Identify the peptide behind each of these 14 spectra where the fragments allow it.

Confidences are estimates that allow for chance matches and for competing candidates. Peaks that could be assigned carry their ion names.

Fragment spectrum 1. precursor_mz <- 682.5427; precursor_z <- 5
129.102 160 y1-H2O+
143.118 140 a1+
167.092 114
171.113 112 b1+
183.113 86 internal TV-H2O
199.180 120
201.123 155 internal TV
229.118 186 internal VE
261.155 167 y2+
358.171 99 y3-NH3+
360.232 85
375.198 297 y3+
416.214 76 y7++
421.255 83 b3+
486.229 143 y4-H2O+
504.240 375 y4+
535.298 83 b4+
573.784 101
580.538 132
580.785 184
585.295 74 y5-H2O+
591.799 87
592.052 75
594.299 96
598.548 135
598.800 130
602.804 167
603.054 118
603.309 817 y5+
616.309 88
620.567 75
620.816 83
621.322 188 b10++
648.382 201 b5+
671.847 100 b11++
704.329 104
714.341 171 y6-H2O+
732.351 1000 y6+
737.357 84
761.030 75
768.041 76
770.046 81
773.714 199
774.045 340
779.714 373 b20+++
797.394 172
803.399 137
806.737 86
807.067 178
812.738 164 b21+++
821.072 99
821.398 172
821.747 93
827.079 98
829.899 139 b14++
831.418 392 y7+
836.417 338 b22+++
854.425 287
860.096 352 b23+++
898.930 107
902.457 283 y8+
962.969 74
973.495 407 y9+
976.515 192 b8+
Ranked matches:
1. (cam)-LIHNLVNDQHTNSDHKPTNTVAAVEVENNK (prob. 75%)
2. LIH(cam)NLVNDQHTNSDHKPTNTVAAVEVENNK (prob. 10%)
Localization is not certain.
Measured neutral mass: 3407.677 Da

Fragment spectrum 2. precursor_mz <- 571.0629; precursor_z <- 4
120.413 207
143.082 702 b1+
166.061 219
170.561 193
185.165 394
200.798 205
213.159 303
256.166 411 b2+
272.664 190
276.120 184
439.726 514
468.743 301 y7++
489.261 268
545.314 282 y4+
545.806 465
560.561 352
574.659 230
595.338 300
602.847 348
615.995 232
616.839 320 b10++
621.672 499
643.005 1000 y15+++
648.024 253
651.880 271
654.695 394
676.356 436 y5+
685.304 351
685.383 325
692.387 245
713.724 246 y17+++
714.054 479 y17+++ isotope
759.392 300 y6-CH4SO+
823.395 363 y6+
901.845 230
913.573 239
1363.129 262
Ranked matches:
1. (carb)-VLVHNVRELEILM(ox)MQNRK (prob. 35%)
Measured neutral mass: 2280.222 Da

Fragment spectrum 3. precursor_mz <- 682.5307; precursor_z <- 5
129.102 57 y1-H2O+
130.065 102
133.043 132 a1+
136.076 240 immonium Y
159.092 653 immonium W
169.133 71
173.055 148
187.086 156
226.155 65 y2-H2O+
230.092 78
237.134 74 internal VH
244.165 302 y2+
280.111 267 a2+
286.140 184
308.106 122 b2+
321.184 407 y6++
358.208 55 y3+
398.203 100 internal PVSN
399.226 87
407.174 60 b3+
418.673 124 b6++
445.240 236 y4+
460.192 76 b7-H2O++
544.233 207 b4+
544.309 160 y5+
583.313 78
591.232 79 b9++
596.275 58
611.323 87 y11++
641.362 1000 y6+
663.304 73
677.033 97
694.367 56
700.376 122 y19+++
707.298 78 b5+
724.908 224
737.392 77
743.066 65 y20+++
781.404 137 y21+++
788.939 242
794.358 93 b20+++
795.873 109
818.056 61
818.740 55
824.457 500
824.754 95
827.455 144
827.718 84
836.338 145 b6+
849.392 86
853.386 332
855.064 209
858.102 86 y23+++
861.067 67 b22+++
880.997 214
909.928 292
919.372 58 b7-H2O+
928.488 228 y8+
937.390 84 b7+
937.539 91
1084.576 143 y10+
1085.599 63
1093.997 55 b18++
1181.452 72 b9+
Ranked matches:
1. C(cam)FVHYETEDQAVETRHALHGVTWPVSNPK selected as M+1 (prob. 99%)
Mods: carbamidomethylation on C1
Formula: C151H223N43O46S
Measured neutral mass: 3407.617 Da (M+1 peak)

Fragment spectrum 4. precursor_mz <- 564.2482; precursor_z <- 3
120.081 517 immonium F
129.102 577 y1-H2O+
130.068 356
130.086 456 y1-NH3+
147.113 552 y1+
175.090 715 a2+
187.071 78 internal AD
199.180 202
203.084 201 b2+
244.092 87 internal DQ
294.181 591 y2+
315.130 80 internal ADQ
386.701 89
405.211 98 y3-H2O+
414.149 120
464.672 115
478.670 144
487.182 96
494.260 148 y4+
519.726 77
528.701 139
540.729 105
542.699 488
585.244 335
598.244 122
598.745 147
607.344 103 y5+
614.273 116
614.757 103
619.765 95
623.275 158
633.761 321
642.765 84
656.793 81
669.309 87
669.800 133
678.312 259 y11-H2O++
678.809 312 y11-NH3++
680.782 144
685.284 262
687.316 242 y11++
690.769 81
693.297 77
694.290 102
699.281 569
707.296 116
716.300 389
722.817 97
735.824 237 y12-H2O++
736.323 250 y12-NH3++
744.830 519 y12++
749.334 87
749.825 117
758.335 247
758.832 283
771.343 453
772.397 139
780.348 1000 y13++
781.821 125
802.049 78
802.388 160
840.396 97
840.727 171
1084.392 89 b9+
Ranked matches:
1. MADQLTEEQIAEFK with a calcium ion in place of two protons (+37.947 Da) (unlocalised) (prob. 90%)
Measured neutral mass: 1689.723 Da

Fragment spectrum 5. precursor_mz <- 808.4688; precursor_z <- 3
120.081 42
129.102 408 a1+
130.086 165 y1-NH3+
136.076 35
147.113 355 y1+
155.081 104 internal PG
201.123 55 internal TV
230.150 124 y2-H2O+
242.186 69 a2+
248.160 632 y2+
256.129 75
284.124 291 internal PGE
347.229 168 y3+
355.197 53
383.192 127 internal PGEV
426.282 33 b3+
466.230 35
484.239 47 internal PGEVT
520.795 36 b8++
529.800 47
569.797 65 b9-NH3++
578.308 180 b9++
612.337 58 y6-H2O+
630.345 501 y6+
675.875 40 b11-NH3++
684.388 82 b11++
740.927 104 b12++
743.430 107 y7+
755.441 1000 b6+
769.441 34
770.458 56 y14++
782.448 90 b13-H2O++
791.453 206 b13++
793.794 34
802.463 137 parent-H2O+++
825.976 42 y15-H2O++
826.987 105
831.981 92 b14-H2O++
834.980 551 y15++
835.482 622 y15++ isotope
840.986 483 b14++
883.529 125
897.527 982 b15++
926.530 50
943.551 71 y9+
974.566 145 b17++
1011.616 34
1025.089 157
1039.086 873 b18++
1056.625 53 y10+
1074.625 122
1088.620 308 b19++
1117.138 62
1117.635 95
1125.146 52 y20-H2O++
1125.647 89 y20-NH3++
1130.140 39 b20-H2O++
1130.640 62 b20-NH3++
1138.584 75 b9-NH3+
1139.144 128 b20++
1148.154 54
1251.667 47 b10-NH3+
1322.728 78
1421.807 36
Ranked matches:
1. (cam)-VIRTLDERDIVITVLPGEVTK (prob. 25%)
Measured neutral mass: 2422.385 Da

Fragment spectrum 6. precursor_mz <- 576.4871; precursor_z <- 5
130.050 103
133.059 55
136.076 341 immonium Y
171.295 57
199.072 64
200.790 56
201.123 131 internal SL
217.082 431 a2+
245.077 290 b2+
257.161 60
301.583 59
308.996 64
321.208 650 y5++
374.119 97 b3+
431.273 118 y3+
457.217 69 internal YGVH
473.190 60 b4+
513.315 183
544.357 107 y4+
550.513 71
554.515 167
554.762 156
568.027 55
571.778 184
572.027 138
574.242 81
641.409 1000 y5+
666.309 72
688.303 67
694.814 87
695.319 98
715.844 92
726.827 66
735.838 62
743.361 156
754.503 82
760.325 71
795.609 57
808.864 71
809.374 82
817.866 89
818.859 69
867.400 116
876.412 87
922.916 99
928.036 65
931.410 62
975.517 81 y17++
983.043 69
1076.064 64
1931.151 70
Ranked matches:
1. N(deam)EEVYGVHSTYDHSLAGYTLPLQRK (prob. 90%)
Mods: deamidation on N1
Formula: C128H192N34O42
Precursor mass error: +2.0 ppm
Measured neutral mass: 2877.399 Da

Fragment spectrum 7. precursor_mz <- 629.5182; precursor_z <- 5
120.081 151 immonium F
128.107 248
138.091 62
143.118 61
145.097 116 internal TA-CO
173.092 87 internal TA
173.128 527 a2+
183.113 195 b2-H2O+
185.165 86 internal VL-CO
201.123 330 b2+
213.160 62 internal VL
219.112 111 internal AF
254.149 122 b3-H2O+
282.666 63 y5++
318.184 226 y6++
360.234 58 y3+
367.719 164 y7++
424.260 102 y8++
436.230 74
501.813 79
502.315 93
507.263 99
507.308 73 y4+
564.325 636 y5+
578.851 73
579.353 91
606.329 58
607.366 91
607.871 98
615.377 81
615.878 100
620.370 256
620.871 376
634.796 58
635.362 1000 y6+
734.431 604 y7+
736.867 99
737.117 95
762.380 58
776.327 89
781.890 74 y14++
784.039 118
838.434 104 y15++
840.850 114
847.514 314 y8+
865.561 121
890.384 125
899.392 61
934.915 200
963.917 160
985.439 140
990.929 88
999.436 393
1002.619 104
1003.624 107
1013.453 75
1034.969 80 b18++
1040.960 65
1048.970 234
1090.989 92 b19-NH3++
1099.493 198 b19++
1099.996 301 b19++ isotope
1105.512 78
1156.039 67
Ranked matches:
1. VTAFVPRDGC(cam)LN(deam)HIEENDEVLVAGFGRK (prob. 75%)
Measured neutral mass: 3142.555 Da

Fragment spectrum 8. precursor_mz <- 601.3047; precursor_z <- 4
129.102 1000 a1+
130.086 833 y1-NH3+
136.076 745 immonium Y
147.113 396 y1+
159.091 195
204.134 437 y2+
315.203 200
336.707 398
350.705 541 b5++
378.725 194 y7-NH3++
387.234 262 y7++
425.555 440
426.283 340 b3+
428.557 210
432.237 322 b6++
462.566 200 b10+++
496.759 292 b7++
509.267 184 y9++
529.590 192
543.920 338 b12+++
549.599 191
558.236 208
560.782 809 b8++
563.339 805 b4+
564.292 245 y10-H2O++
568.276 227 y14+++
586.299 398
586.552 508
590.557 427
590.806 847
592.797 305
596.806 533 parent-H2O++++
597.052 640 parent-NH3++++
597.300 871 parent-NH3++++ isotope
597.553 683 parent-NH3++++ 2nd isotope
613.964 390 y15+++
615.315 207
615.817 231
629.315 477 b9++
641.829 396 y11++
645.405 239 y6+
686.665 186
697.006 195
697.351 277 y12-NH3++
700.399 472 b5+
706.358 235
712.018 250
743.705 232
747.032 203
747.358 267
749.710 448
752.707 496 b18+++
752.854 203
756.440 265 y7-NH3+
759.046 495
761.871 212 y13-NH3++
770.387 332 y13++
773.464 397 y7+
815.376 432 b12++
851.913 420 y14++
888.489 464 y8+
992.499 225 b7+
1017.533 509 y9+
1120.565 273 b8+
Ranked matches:
1. (carb)-LLRHHYEQHQEDQARTLGK (prob. 90%)
Mods: carbamylation on the N-terminus
Formula: C102H160N36O32
Precursor mass error: -4.3 ppm
Measured neutral mass: 2401.190 Da

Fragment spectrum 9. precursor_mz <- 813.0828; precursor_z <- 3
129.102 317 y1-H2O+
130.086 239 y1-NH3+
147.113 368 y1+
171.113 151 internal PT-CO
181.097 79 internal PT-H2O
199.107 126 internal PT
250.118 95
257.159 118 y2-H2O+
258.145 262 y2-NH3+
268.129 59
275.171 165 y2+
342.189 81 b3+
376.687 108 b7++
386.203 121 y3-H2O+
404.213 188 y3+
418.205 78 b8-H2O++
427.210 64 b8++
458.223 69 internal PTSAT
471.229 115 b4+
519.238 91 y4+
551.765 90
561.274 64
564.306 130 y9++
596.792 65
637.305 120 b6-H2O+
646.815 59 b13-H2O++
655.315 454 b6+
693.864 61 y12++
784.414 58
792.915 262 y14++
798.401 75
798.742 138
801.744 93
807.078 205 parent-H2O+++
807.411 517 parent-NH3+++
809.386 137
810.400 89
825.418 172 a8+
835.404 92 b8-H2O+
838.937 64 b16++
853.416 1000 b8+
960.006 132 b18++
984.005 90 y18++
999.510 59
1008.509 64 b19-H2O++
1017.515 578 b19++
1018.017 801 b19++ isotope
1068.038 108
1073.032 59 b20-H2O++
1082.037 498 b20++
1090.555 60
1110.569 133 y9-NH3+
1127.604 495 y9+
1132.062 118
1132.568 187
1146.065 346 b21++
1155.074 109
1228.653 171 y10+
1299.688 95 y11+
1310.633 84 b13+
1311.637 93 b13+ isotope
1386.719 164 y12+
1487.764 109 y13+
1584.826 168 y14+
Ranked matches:
1. (cam)-GAREPSPTPTSATPLRLEDEQK (prob. 75%)
Measured neutral mass: 2436.227 Da

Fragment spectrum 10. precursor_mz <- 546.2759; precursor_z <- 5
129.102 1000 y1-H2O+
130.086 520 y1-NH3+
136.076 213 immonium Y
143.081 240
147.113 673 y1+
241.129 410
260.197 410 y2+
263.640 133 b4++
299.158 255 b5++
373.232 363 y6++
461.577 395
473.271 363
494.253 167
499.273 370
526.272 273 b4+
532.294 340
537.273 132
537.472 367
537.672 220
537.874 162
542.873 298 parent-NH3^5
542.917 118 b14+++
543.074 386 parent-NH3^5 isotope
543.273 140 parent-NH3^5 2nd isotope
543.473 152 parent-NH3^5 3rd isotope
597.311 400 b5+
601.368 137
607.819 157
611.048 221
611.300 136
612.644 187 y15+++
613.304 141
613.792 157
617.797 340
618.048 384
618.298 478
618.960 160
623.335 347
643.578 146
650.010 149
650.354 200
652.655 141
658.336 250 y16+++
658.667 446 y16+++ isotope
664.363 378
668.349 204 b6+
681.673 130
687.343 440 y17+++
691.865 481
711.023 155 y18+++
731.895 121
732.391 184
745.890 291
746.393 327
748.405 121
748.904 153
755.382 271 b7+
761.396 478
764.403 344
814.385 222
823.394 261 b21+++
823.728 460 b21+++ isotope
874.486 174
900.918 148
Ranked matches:
1. (cam)-TRPNAASHQGRDYDLNEIRSELK (prob. 40%)
Measured neutral mass: 2726.343 Da

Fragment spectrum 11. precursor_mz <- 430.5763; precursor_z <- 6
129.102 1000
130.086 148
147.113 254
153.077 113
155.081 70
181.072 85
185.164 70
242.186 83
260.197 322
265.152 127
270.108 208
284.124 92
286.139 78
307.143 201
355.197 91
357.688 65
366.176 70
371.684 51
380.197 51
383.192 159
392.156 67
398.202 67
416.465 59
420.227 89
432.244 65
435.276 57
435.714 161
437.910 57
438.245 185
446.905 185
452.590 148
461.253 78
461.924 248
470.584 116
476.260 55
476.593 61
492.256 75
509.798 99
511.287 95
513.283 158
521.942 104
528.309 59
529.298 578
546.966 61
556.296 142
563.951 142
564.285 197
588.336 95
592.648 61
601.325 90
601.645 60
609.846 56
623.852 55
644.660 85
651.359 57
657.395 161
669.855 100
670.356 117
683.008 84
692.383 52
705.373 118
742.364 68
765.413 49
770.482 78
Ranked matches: unidentified
Measured neutral mass: 2577.414 Da

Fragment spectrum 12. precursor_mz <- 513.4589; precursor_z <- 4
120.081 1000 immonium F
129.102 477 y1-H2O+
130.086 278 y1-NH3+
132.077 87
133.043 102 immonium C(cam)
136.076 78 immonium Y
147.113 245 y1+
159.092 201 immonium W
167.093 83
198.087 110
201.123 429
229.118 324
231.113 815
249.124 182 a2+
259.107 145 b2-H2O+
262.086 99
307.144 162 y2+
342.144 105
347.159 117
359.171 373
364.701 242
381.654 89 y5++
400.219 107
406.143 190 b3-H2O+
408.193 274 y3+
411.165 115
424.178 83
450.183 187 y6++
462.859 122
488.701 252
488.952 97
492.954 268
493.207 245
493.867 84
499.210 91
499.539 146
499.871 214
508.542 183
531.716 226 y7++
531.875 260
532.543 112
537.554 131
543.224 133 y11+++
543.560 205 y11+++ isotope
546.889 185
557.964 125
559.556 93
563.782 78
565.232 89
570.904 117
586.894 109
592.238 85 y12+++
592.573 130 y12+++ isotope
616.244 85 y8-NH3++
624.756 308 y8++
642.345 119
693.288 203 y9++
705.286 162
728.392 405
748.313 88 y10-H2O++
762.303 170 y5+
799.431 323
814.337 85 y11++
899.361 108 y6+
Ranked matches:
1. EFM(ox)NQHWYHC(cam)H(cam)TC(cam)K (prob. 85%)
2. EFM(ox)NQHWYH(cam)C(cam)HTC(cam)K (prob. 5%)
Localization is not certain.
Mods: oxidation on M3, carbamidomethylation on C10, carbamidomethylation on H11 and carbamidomethylation on C13
Formula: C88H119N27O25S3
Precursor mass error: +1.6 ppm
Measured neutral mass: 2049.806 Da

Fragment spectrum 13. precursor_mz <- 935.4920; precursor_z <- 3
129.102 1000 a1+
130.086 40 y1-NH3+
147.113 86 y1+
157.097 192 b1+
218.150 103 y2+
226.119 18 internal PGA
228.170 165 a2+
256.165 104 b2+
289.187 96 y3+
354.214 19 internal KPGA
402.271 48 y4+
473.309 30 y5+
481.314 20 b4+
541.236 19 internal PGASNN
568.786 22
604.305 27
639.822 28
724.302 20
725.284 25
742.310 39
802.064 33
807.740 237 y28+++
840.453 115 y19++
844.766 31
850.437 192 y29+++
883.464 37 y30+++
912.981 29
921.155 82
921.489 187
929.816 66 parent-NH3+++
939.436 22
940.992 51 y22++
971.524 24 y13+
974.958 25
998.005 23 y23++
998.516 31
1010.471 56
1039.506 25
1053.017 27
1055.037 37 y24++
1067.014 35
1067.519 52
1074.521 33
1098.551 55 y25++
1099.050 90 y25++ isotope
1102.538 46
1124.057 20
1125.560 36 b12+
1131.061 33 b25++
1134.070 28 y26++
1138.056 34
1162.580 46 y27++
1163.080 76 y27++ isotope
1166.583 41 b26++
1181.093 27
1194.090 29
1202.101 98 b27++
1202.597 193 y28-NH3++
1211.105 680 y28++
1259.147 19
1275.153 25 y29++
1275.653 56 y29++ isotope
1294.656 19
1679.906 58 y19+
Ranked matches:
1. (carb)-LVKPGASNNGGSPPC(cam)VVRGGAGGAGAALAAK (prob. 80%)
Measured neutral mass: 2803.454 Da

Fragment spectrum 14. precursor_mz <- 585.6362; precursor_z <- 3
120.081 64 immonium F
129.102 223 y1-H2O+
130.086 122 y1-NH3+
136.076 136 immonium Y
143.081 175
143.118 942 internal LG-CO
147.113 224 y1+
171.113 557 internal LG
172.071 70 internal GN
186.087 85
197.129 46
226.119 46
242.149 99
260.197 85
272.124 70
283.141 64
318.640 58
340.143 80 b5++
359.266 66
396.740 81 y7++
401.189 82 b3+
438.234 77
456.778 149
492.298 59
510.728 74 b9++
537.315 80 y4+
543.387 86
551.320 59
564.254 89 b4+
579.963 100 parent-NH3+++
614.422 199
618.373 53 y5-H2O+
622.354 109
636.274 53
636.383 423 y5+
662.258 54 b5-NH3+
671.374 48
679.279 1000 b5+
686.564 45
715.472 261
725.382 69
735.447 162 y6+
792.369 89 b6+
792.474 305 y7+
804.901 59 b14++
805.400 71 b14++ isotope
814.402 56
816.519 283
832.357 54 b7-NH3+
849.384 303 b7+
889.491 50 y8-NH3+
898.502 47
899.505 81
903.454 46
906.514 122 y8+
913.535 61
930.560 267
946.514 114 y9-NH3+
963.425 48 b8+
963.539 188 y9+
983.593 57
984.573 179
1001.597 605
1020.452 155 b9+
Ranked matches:
1. (carb)-SRNYDLGNGVVRFSK (prob. 85%)
Mods: carbamylation on the N-terminus
Formula: C75H119N25O24
Precursor mass error: +0.4 ppm
Measured neutral mass: 1753.887 Da

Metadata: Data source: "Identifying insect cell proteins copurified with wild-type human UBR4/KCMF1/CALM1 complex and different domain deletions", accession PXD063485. Sample origin: Trichoplusia ni. Sample conditions: strain: High Five cells; material: purified recombinant human UBR4/KCMF1/CALM1 complex with copurified insect proteins; extract: HisTrap affinity and size-exclusion purification. The protein sample was treated with trypsin for digestion. Acquisition details: instrument Orbitrap Exploris 480, fragmentation HCD.